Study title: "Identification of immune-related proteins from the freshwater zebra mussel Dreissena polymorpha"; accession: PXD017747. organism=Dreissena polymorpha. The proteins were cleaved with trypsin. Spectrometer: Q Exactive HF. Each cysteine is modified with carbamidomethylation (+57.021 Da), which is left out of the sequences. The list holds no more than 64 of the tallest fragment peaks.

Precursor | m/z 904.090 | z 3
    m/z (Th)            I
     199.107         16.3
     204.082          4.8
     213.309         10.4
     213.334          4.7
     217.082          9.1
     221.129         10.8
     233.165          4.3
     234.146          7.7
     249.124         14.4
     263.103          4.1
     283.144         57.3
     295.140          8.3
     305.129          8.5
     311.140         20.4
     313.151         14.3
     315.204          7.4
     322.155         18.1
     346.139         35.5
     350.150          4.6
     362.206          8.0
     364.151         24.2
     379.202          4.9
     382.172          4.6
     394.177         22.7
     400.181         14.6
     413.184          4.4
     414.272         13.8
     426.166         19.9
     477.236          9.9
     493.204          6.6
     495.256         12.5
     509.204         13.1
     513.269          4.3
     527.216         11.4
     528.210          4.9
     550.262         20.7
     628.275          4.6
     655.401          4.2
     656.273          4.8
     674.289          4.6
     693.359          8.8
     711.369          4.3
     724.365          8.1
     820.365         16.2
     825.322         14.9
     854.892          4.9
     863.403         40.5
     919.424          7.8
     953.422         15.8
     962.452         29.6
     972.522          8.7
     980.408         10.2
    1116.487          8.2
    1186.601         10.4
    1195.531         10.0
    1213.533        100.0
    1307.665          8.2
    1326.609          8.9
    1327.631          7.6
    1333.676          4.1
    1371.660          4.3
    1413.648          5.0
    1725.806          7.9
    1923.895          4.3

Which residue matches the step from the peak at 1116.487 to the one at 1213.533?
The residue mass of proline (P) is 97.053, which matches the gap of 97.046.

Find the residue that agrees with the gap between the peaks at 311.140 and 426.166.
Here the gap is 115.026, a match for aspartate (D) with its residue mass of 115.027.

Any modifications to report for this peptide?
No, none to report.

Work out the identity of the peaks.
234.146  y2
394.177  y3
550.262  y5
825.322  y7
953.422  y8
1116.487  y9
1213.533  y10
1326.609  y11
1413.648  y12
1725.806  y15
863.403  y15++
1923.895  y17
962.452  y17++
311.140  b2
426.166  b3
527.216  b4
674.289  b5
1195.531  y10-H2O
854.892  y15-NH3++
509.204  b4-H2O
656.273  b5-H2O
283.144  a2
199.107  internal PT
217.082  internal DT
221.129  internal TF-CO
249.124  internal TF
263.103  internal FD
295.140  internal PTN-H2O
313.151  internal PTN
346.139  internal FDT-H2O
362.206  internal TFI
364.151  internal FDT
400.181  internal PTNS
477.236  internal DTFI
513.269  internal PTNSL

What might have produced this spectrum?
YFDTFIPTPTNSLPYKCDGVCSK
How sure: 99%

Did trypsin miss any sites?
Total missed: 1 (after K16).

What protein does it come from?
Uncharacterized protein (DPMN_045246, A0A9D4HZQ6), residues 79 to 101.